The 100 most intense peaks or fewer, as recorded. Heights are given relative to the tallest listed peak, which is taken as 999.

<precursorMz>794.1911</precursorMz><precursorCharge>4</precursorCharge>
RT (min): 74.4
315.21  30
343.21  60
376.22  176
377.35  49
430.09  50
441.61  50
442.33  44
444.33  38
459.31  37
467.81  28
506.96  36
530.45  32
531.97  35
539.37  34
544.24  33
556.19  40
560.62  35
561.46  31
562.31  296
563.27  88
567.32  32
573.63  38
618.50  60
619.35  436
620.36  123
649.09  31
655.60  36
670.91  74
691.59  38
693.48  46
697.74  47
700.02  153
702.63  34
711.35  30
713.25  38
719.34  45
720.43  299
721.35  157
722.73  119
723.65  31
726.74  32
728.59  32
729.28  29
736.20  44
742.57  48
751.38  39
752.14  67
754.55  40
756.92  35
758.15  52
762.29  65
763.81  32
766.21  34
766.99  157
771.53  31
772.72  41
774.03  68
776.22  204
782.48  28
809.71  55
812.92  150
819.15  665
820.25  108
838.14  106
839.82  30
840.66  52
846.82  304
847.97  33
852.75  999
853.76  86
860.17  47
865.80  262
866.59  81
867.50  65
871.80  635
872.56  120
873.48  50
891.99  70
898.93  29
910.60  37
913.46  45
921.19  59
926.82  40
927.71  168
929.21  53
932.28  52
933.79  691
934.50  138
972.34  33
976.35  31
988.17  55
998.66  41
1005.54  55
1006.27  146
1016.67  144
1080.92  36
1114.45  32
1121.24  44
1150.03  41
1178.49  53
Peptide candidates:
* [+229.1629]-KTPVK[+229.1629]EPNSENVDISSGGGVTGWK[+229.1629] 80%
* K[+229.1629]TPVK[+229.1629]EPNSENVDISSGGGVTGWK[+229.1629] 15%
Precursor neutral mass: 3172.735 Da
Matched peaks under the best match:
  376.22 y1
  377.35 y1 iso1
  459.31 b2
  562.31 y2
  563.27 y2 iso1
  619.35 y3
  620.36 y3 iso1
  700.02 b15^3
  720.43 y4
  721.35 y4 iso1
  766.99 b18^3
  819.15 b20^3
  852.75 b21^3
  871.80 b22^3
  933.79 b23^3
  1005.54 b14^2

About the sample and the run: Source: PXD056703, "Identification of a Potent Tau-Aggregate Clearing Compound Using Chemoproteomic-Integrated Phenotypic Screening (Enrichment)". The specimen is from Homo sapiens. Sample conditions: strain: SH-SY5Y; material: cell lysate; extract: streptavidin enrichment of probe-labelled proteins. Digestion: trypsin. Acquisition: CID on Orbitrap Fusion Lumos. Fragment masses are of low resolution, good to about 0.5 m/z.